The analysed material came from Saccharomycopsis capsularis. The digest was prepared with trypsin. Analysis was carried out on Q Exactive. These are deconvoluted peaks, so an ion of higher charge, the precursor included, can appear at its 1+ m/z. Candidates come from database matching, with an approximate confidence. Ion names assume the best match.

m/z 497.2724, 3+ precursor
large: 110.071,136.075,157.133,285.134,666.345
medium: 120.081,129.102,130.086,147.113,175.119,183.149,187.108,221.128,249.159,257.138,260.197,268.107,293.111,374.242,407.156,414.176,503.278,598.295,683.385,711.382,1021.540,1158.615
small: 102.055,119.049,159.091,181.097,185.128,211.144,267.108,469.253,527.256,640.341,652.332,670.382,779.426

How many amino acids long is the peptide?
It has 12 residues.

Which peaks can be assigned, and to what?
102.055 (E immonium), 110.071 (H immonium), 120.081 (F immonium), 129.102 (y1-H2O), 130.086 (y1-NH3), 136.075 (Y immonium), 147.113 (y1), 157.133 (a2), 185.128 (b2), 257.138 (internal FH-CO), 260.197 (y2), 267.108 (internal HE), 285.134 (internal FH), 293.111 (internal YE), 374.242 (y3), 407.156 (internal YEN), 414.176 (internal FHE), 469.253 (b4), 503.278 (y4), 527.256 (internal LFHE), 598.295 (b5), 666.345 (y5), 683.385 (a6), 711.382 (b6), 779.426 (y6), 1158.615 (y9)

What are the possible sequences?
ALFHELLYENLK
Confidence in the match: confident